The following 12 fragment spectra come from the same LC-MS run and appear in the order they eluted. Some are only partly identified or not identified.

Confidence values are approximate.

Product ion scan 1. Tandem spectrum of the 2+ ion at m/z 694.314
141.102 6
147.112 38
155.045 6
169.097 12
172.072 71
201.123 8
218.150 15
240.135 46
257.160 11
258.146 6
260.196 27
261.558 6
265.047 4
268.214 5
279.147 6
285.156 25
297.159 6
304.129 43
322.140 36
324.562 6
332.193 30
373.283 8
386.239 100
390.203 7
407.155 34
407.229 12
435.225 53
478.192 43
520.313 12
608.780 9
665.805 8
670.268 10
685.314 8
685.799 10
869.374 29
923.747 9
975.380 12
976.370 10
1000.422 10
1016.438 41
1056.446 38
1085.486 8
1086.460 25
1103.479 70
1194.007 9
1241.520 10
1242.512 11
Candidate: GNLSFAQNSDGQK, carrying a sodium ion in place of a proton (+21.982 Da) at an undetermined site (prob. 90%)
Fragment assignments:
y1 147.112
y3 332.193
y6 670.268
y8 869.374
y9 1016.438
y10 1103.479
y11²⁺ 608.780
y12²⁺ 665.805
b2 172.072
b3 285.156
b10 1056.446
b12 1241.520
y2-NH3 258.146
y10-NH3 1086.460
b2-NH3 155.045
a3 257.160
precursor-H2O²⁺ 685.314
precursor-NH3²⁺ 685.799
int. LS 201.123

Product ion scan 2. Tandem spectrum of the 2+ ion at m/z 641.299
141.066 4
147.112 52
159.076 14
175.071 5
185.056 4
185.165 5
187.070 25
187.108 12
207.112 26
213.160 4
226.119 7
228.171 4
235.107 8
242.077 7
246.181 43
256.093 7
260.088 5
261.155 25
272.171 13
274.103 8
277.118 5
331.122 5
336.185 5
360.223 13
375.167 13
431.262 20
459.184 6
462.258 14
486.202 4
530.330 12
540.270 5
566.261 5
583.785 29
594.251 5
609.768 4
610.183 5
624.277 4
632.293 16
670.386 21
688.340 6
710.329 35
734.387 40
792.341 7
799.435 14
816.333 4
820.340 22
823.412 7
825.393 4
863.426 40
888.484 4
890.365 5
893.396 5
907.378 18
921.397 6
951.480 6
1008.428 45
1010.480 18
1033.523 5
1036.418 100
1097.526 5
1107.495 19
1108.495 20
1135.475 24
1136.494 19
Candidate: DSGAQLPESEVK + a sodium ion in place of a proton (+21.982 Da) (site open) (prob. 90%)
Fragment assignments:
y1 147.112
y2 246.181
y4 462.258
y6 710.329
y7 823.412
y8 951.480
y10²⁺ 540.270
y11²⁺ 583.785
b3 260.088
b4 331.122
b5 459.184
b8 820.340
b9 907.378
b10 1036.418
b11 1135.475
y2-H2O 228.171
b2-H2O 185.056
b3-H2O 242.077
b9-NH3 890.365
a2 175.071
a10 1008.428
a11 1107.495
precursor-H2O²⁺ 632.293
a11+i 1108.495

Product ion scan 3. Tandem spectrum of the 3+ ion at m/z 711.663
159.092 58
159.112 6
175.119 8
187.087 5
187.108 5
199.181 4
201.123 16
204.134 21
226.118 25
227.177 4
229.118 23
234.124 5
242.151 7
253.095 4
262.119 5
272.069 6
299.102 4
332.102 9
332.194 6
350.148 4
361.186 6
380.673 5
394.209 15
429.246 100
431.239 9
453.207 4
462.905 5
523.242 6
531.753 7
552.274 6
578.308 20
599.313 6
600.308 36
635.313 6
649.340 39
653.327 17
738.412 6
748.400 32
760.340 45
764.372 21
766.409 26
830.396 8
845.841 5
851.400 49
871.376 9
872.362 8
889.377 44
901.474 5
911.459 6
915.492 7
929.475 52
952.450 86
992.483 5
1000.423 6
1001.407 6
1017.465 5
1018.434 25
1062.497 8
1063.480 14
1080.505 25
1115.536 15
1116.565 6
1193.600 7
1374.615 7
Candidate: VSDIHTLYWEEC(+57.02)GNPQGK (prob. 99%)
Fragment assignments:
y2 204.134
y3 332.194
y4 429.246
y6 600.308
y7 760.340
y7²⁺ 380.673
y8 889.377
y9 1018.434
y17²⁺ 1017.465
b2 187.108
b5 552.274
b6 653.327
b7 766.409
b8 929.475
b9 1115.536
y8-H2O 871.376
y8-NH3 872.362
y9-H2O 1000.423
y9-NH3 1001.407
b6-H2O 635.313
b7-H2O 748.400
b8-H2O 911.459
a2 159.112
a7 738.412
a8 901.474
int. DI-CO 201.123
int. PQ 226.118
int. DI 229.118
int. C(+57.02)GN 332.102
int. YW 350.148
int. SDIH 453.207
Imm-W 159.092

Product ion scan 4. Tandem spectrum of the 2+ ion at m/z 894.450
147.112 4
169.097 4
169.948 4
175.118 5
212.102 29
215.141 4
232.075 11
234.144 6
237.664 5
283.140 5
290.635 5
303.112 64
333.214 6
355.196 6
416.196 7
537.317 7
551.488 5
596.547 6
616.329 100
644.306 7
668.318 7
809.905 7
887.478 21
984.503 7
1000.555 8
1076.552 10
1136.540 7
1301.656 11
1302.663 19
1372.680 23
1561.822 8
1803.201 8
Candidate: AC(+57.02)ALAN(+0.98)GELGTIPADVSK (prob. 90%)
Fragment assignments:
y1 147.112
y2 234.144
y3 333.214
y6 616.329
y9 887.478
y10 1000.555
y13 1301.656
y14 1372.680
b2 232.075
b3 303.112
b4 416.196
int. PA 169.097
int. TI 215.141

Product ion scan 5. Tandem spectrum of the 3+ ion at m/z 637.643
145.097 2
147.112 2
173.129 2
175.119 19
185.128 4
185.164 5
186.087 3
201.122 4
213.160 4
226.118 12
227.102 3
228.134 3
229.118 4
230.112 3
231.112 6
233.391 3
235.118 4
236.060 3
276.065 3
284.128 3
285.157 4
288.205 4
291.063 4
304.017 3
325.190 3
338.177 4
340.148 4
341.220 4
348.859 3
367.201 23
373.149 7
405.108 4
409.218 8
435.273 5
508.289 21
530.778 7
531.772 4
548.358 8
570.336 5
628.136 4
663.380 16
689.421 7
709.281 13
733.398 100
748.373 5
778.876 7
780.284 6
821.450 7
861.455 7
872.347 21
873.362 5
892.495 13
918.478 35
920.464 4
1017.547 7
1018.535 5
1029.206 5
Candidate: EFN(+0.98)C(+57.02)EVIVGQPQVAYR via the M+1 peak (prob. 90%)
Fragment assignments:
y1 175.119
y2 338.177
y3 409.218
y4 508.289
y6 733.398
y6²⁺ 367.201
y7 861.455
y8 918.478
y9 1017.547
b6 780.284
int. VI-CO 185.164
int. GQ 186.087
int. EV-CO 201.122
int. VI 213.160
int. QP 226.118
int. QV 228.134
int. EV 229.118
int. N(+0.98)C(+57.02) 276.065
int. VGQ 285.157
int. N(+0.98)C(+57.02)E 405.108

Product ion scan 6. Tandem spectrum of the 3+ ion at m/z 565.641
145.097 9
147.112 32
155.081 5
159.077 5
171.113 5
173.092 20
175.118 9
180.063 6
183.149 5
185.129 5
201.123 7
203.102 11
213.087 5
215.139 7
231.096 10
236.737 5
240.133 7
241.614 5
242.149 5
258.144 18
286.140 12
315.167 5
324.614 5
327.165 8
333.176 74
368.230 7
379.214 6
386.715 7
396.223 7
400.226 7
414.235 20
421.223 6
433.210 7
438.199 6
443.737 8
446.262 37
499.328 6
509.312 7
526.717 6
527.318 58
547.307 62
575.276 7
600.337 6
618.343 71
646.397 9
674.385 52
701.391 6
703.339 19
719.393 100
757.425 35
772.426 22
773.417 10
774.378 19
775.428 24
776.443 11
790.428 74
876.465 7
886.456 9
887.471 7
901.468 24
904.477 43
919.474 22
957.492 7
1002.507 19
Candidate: KLGDLFTEATATIGEK via the M+1 peak (prob. 99%)
Fragment assignments:
y1 147.112
y3 333.176
y4 446.262
y5 547.307
y6 618.343
y7 719.393
y8 790.428
y9 919.474
b4 414.235
b5 527.318
b6 674.385
b7 775.428
b8 904.477
y2-H2O 258.144
y3-H2O 315.167
y6-H2O 600.337
y8-H2O 772.426
y8-H2O²⁺ 386.715
y9-H2O 901.468
y10-H2O 1002.507
b4-H2O 396.223
b5-H2O 509.312
b7-H2O 757.425
b7-H2O²⁺ 379.214
b8-H2O²⁺ 443.737
int. AT-CO 145.097
int. AT-H2O 155.081
int. LG 171.113
int. AT 173.092
int. TE-CO 203.102
int. TE-H2O 213.087
int. TI 215.139
int. TE 231.096
int. LGD 286.140
int. GDLF 433.210

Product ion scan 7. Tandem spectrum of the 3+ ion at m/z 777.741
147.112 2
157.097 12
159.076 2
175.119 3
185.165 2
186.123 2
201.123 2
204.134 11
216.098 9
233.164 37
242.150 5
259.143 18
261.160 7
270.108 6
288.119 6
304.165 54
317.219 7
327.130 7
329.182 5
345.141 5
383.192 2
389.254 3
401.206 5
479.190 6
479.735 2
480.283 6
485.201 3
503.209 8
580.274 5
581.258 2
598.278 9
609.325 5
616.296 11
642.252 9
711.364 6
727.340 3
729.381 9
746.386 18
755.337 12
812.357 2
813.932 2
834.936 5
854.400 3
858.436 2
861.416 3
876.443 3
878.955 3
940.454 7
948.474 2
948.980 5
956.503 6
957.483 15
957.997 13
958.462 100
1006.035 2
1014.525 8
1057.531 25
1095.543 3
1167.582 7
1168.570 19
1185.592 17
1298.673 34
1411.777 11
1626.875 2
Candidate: GVFIGTESQIIQVPDHEYLGK via the M+1 peak (prob. 99%)
Fragment assignments:
y1 147.112
y2 204.134
y3 317.219
y4 480.283
y5 609.325
y6 746.386
y7 861.416
y8 958.462
y8²⁺ 479.735
y9 1057.531
y10 1185.592
y11 1298.673
y14²⁺ 813.932
y17²⁺ 957.483
b2 157.097
b3 304.165
y2-H2O 186.123
y8-H2O 940.454
y10-H2O 1167.582
y10-NH3 1168.570
y17-H2O²⁺ 948.474
y17-NH3²⁺ 948.980
b10-H2O 1014.525
int. GT 159.076
int. SQ 216.098
int. FI-CO 233.164
int. QI 242.150
int. FI 261.160
int. GTE-H2O 270.108
int. GTE 288.119
int. ESQ-H2O 327.130
int. SQI 329.182
int. ESQ 345.141
int. IGTE 401.206
int. PDHE 479.190
int. PDHEY 642.252
int. PDHEYL 755.337

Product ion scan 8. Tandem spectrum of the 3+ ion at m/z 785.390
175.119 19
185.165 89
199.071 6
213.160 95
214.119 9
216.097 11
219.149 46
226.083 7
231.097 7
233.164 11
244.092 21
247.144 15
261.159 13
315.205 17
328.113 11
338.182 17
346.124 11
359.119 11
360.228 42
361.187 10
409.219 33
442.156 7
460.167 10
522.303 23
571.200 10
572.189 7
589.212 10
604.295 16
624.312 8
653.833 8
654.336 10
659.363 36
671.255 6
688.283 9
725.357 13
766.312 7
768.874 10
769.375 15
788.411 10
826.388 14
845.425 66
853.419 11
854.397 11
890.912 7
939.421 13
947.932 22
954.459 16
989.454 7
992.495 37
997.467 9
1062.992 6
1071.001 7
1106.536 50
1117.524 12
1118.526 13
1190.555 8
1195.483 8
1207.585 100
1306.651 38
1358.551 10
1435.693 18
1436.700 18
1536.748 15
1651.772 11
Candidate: VLFVNEDTEVTNFGEHLAYR via the M+1 peak (prob. 99%)
Fragment assignments:
y1 175.119
y2 338.182
y3 409.219
y4 522.303
y5 659.363
y6 788.411
y7 845.425
y8 992.495
y9 1106.536
y10 1207.585
y10²⁺ 604.295
y11 1306.651
y11²⁺ 653.833
y12 1435.693
y13 1536.748
y13²⁺ 768.874
y14 1651.772
y14²⁺ 826.388
y15²⁺ 890.912
y16²⁺ 947.932
y17²⁺ 997.467
y18²⁺ 1071.001
b2 213.160
b3 360.228
y10-NH3 1190.555
y16-NH3²⁺ 939.421
y19-H2O²⁺ 1118.526
a2 185.165
int. VN 214.119
int. TN 216.097
int. FV-CO 219.149
int. NE-H2O 226.083
int. TE 231.097
int. LF-CO 233.164
int. NE 244.092
int. FV 247.144
int. LF 261.159
int. EDT-H2O 328.113
int. EDT 346.124
int. NED 359.119
int. FVN 361.187
int. NEDT 460.167
y11²⁺+i 654.336
y13²⁺+i 769.375
y12+i 1436.700

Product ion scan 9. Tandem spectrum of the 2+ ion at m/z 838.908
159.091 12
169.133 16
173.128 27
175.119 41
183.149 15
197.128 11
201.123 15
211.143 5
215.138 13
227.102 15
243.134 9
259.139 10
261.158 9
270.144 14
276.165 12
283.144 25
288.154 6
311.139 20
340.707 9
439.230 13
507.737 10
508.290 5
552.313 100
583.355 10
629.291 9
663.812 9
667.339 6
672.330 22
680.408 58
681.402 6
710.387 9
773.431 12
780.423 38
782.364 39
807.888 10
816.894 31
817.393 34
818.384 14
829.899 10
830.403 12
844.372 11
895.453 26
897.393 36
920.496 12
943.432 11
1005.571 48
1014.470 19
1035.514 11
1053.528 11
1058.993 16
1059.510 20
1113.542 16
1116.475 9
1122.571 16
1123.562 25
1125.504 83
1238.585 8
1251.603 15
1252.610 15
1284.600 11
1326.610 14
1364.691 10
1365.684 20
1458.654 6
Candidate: LGYPITDDLDIYTR and a sodium ion in place of a proton (+21.982 Da), position not fixed by the fragments (prob. 90%)
Fragment assignments:
y1 175.119
y2 276.165
y3 439.230
y4 552.313
y5 667.339
y6 780.423
y7 895.453
y11²⁺ 672.330
b7 782.364
b8 897.393
b10 1125.504
b11 1238.585
y2-NH3 259.139
y9-NH3 1116.475
y11-NH3 1326.610
y11-NH3²⁺ 663.812
precursor-H2O²⁺ 829.899
precursor-NH3²⁺ 830.403
int. PI-CO 183.149
int. IT-H2O 197.128
int. PI 211.143
int. IT 215.138

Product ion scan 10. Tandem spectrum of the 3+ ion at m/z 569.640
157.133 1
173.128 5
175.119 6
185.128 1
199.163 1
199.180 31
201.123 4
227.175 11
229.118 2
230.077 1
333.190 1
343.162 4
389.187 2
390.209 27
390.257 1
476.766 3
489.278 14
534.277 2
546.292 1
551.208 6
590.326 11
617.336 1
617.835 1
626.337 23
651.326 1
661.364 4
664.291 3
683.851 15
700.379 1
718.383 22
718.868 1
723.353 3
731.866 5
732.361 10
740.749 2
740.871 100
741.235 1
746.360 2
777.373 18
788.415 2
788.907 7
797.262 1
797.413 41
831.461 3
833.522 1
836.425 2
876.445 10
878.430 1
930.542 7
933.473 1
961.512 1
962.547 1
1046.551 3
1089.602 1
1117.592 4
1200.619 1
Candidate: ILNDLADVLGATVGASR plus a sodium ion in place of a proton (+21.982 Da), site not determined (prob. 90%)
Fragment assignments:
y1 175.119
y3 333.190
y4 390.209
y5 489.278
y6 590.326
y7 661.364
y8 718.383
y9 831.461
y10 930.542
y11²⁺ 534.277
y13²⁺ 626.337
y14²⁺ 683.851
y15²⁺ 740.871
y16²⁺ 797.413
b2 227.175
b7 777.373
b8 876.445
b10 1046.551
b11 1117.592
y8-H2O 700.379
y13-H2O²⁺ 617.336
y15-H2O²⁺ 731.866
y15-NH3²⁺ 732.361
y16-H2O²⁺ 788.415
y16-NH3²⁺ 788.907
b12-H2O 1200.619
a2 199.180
int. LA-CO 157.133
int. TV-CO 173.128
int. LA 185.128
int. TV 201.123
int. DL 229.118
int. ND 230.077
int. LND 343.162
y13-H2O²⁺+i 617.835

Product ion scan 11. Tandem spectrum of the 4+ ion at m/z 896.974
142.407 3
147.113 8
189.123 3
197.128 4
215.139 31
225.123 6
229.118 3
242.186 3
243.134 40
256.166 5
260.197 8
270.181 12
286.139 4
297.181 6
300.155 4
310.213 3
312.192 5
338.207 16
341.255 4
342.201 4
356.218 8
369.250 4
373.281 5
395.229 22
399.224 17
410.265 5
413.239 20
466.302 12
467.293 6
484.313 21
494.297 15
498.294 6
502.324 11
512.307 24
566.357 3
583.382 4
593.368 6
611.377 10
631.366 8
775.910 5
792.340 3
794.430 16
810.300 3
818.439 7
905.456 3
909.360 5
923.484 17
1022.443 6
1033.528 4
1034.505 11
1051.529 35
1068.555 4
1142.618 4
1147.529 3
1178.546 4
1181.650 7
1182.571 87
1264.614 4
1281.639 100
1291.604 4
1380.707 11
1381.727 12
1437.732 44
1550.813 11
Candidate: LDIM(+15.99)FVDALNRPWQLGTLQVDPNLPQAFDLK via the M+1 peak (prob. 50%); or LDIMFVDALNRPW(+15.99)QLGTLQVDPNLPQAFDLK via the M+1 peak (prob. 5%)
Fragment assignments, assuming the first:
y1 147.113
y2 260.197
y7 818.439
y10 1142.618
b2 229.118
b3 342.201
y2-H2O 242.186

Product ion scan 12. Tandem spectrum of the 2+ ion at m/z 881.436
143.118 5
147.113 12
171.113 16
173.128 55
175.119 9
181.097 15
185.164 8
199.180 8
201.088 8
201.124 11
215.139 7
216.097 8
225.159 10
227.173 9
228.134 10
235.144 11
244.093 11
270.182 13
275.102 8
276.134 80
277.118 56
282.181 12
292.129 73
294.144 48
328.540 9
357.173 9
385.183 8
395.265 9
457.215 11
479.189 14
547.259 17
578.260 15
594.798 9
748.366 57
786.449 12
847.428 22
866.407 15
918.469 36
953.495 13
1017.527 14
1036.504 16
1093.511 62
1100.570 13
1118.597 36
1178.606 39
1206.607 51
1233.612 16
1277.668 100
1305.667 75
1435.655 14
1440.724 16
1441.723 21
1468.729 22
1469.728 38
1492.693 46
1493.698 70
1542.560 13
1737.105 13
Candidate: none found

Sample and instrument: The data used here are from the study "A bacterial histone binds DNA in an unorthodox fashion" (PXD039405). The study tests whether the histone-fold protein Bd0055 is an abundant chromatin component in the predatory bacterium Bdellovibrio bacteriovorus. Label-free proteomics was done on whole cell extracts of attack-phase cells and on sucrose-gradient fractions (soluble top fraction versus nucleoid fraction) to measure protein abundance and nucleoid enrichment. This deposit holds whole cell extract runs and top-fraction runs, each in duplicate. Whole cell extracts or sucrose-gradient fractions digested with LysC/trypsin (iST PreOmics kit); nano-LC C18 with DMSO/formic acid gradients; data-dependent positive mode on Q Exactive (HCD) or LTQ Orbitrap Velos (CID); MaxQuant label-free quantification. For digestion, trypsin was used. Fragmentation: HCD.